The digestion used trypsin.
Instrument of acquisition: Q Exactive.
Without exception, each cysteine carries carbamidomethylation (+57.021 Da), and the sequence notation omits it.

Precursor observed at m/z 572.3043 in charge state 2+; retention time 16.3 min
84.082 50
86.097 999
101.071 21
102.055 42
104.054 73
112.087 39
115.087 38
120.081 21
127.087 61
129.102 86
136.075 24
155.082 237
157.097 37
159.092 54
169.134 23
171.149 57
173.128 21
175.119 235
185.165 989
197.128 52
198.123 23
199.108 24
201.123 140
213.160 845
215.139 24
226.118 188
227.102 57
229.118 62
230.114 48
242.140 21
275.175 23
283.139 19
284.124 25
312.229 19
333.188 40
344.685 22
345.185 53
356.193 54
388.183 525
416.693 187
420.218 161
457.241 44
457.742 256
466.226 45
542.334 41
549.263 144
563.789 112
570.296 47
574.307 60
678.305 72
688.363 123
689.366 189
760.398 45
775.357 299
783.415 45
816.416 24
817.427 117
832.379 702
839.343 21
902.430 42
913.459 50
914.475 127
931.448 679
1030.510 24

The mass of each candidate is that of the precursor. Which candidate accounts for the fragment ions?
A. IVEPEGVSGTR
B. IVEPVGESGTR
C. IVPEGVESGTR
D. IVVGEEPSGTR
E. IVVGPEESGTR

E, that is, IVVGPEESGTR. The counts of b and y ions that match are 7 for A, 8 for B, 8 for C, 12 for D and 14 for E.

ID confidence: 0.99
Explained peaks:
86.097 → imm(L/I)
102.055 → imm(E)
112.087 → imm(R-NH3)
127.087 → internal GP-CO
129.102 → internal VG-CO
155.082 → internal GP
157.097 → internal VG
175.119 → y1
185.165 → a2
199.108 → internal PE-CO
213.160 → b2
227.102 → internal PE
284.124 → internal GPE
312.229 → b3
333.188 → y3
388.183 → y7++
416.693 → y8++
420.218 → y4
466.226 → y9++
549.263 → y5
563.789 → precursor-NH3++
678.305 → y6
775.357 → y7
832.379 → y8
931.448 → y9
1030.510 → y10